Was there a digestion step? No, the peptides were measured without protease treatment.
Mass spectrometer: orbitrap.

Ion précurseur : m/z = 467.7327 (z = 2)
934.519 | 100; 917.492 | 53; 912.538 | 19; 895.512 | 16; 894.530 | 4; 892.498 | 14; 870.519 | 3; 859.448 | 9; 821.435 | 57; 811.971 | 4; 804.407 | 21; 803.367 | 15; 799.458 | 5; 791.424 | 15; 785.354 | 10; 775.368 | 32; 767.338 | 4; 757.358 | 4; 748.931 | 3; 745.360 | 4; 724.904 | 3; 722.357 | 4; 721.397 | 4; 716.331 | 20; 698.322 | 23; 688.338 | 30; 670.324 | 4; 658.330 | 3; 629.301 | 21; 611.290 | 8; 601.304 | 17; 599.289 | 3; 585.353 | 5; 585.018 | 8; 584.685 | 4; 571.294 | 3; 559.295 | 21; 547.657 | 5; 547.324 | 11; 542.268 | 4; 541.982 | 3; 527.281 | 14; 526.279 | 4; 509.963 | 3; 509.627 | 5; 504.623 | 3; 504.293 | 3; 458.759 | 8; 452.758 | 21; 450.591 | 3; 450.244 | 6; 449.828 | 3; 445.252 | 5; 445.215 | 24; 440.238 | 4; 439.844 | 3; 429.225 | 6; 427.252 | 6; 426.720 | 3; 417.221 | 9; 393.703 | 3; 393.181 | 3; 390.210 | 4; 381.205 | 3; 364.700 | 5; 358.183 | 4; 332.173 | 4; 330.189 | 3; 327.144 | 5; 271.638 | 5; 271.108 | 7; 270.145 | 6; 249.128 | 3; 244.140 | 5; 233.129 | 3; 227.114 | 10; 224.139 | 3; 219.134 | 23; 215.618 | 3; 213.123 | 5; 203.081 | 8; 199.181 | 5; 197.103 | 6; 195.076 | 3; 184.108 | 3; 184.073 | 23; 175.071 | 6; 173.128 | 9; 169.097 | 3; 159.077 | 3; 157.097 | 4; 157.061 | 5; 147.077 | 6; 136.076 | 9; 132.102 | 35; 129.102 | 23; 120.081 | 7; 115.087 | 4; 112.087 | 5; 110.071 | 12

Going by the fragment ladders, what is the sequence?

Since the precursor at m/z 467.7327 has charge 2+, its neutral mass is 933.451 Da.

b series (read from the N-terminus; start 1.007, a proton):
b2 244.140: +243.133 = a gap consistent with D + K, or R + S
b3 358.183: +114.043 = N
b4 445.215: +87.032 = S
b5 542.268: +97.053 = P
b6 629.301: +87.033 = S
b7 716.331: +87.030 = S
b8 803.367: +87.036 = S
What remains between the final b ion and the whole peptide (MH+, less water)? 113.08 = L/I

Reading, N- to C-terminus: [243.133 Da]NSPSSSL (unresolved stretches are given as masses). Leu and Ile weigh the same, so both are written L.

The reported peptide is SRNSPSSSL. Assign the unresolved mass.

243.133 = SR (calculated 243.133)
The peptide's calculated mass is 933.452 Da.

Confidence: very strong
What each peak is: 132.10 y1+, 219.13 y2+, 244.14 b2+, 358.18 b3+, 445.22 b4+, 542.27 b5+, 271.64 b5++, 629.30 b6+, 716.33 b7+, 803.37 b8+, 227.11 b2-NH3+, 611.29 b6-H2O+, 698.32 b7-H2O+, 785.35 b8-H2O+, 393.18 b8-H2O++, 330.19 a3+, 417.22 a4+, 601.30 a6+, 688.34 a7+, 775.37 a8+, 112.09 Imm-R-NH3